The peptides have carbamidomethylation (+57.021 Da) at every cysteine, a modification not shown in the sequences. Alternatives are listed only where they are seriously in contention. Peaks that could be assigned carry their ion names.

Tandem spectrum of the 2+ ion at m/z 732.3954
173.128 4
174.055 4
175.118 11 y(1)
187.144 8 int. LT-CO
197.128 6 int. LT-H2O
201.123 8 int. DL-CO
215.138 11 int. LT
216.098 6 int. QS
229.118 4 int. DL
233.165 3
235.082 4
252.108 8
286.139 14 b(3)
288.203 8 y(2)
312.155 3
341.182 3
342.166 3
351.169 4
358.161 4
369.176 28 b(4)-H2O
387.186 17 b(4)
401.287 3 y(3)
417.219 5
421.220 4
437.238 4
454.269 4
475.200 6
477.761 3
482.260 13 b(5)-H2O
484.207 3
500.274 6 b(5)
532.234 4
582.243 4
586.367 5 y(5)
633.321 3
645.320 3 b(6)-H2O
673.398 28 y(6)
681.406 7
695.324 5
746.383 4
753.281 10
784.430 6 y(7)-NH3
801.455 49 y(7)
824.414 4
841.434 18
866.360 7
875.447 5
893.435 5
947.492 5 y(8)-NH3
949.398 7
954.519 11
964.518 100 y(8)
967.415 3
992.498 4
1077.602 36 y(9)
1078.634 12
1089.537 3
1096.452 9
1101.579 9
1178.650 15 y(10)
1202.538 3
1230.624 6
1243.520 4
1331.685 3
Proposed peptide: GDLTLYQSNAILR
How sure: 98%
Formula: C64H106N18O21
Calculated monoisotopic mass: 1462.7780 Da
Precursor mass error: -1.2 ppm
Precursor neutral mass: 1462.776 Da
Stretches of unproven order: G1-L3, N9-A10

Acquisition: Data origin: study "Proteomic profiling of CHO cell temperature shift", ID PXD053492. Species: Cricetulus griseus. The sample: strain: CHO-K1 (monoclonal antibody producing); material: cells; medium: SFM-II; treatment: 37 °C (no shift). Enzymatic digestion was performed using trypsin. Which instrument and fragmentation? Orbitrap Eclipse and HCD.